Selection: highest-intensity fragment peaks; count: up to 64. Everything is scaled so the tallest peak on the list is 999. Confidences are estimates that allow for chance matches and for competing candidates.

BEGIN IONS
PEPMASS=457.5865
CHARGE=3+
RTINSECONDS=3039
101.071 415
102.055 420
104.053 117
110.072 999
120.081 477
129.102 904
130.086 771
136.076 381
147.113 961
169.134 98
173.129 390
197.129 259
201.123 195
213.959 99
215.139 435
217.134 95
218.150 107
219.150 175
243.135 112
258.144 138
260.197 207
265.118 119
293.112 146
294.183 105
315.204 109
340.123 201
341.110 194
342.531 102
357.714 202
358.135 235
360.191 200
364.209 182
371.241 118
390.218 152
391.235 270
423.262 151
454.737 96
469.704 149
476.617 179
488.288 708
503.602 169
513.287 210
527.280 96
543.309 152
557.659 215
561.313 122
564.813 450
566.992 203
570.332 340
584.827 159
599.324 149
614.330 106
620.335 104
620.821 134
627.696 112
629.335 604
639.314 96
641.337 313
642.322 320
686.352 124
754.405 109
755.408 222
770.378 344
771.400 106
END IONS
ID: LENREIQPPFK
Est. probability: 99%
Close rivals: nothing close
Modified residues: none
Elemental formula: C62H99N17O18
Calculated mass: 1369.7354 Da
Error: +1.7 ppm
Cleavages seen: 8 of 10
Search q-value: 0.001
Taxon: Mus musculus
Precursor neutral mass: 1369.738 Da
Peaks accounted for: 147.11 (y1); 294.18 (y2); 391.24 (y3); 488.29 (y4); 564.81 (y9^2); 629.34 (y10^2); 243.14 (b2); 642.32 (b5); 755.41 (b6); 129.10 (y1-H2O); 130.09 (y1-NH3); 599.32 (y5-NH3); 620.34 (y10-H2O^2); 620.82 (y10-NH3^2); 215.14 (a2); 614.33 (a5); 101.07 (immonium Q); 102.06 (immonium E); 120.08 (immonium F)

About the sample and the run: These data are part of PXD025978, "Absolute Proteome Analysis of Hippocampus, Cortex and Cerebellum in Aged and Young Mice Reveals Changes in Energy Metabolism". Derived from Mus musculus. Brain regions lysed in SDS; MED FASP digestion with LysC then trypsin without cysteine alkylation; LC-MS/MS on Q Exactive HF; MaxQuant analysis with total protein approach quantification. Recorded for this sample: strain: C57BL/10J; extract: SDS lysate, MED FASP LysC and trypsin digest. Cleavage enzyme: trypsin. The spectra come from Q Exactive HF, and fragmentation was by HCD.